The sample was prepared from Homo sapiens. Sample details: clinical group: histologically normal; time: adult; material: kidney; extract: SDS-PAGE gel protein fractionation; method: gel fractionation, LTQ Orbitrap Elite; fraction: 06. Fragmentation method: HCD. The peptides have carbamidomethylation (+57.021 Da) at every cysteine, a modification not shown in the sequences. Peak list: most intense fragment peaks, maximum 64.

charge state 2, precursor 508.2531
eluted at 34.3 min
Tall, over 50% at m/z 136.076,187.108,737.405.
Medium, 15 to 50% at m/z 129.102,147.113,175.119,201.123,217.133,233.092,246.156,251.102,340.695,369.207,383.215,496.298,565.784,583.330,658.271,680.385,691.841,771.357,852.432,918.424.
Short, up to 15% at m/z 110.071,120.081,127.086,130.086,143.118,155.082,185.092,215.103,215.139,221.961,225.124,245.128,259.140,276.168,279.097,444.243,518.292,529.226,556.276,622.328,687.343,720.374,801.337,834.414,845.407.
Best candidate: YDGPSIHAR, 99%
Mods: none | Chemical formula: C44H66N14O14 | Calculated mass: 1014.4883 Da | Precursor mass error: +3.3 ppm | Intensity explained: 56% | Bonds covered: 8 of 8 | Precursor neutral mass: 1014.492 Da | Stretches of unproven order: none
What each peak is: 136.076: imm(Y), 737.405: y7, 383.215: y3, 175.119: y1, 852.432: y8, 583.330: y5, 201.123: int(SI), 680.385: y6, 496.298: y4, 340.695: y6(2+), 246.156: y2, 369.207: y7(2+), 251.102: a2, 110.071: imm(H), 279.097: b2, 127.086: int(GP-CO), 834.414: y8-H2O, 720.374: y7-NH3, 155.082: int(GP), 185.092: int(PS)
Likely also present: PFLECHGR, charge 2, m/z 508.24; its peaks: 245.128: b2, 529.226: y4, 658.271: y5, 771.357: y6, 918.424: y7